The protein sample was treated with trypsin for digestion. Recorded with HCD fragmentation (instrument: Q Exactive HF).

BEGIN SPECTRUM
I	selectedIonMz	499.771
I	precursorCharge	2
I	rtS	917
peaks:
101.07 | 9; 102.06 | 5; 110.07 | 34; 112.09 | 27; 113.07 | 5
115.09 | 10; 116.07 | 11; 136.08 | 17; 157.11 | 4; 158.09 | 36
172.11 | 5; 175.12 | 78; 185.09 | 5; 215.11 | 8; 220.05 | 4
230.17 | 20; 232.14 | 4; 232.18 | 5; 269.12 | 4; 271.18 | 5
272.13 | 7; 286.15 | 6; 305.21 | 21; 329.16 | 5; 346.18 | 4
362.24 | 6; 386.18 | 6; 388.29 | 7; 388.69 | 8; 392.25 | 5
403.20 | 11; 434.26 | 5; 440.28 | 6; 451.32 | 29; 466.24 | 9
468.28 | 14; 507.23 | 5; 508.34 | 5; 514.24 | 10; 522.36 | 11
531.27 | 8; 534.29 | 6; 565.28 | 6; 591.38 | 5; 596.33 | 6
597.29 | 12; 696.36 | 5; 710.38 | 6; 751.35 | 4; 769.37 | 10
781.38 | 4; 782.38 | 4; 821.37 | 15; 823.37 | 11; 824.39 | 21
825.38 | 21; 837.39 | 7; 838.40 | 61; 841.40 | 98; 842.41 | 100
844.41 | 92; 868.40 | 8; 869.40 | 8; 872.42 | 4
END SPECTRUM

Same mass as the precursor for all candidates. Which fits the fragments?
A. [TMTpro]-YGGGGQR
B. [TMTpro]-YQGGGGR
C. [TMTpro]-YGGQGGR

Answer: B

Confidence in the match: 0.98
Ion assignments: 175.12 [y1], 158.09 [y1-NH3], 112.09 [imm(R-NH3)], 305.21 [whole tag], 136.08 [imm(Y)], 468.28 [b1], 403.20 [y5], 514.24 [y6-NH3], 101.07 [imm(Q)], 531.27 [y6], 215.11 [y2-NH3], 272.13 [y3-NH3], 386.18 [y5-NH3], 596.33 [b2], 710.38 [b4], 440.28 [a1], 329.16 [y4-NH3], 232.14 [y2], 346.18 [y4], 157.11 [y1-H2O]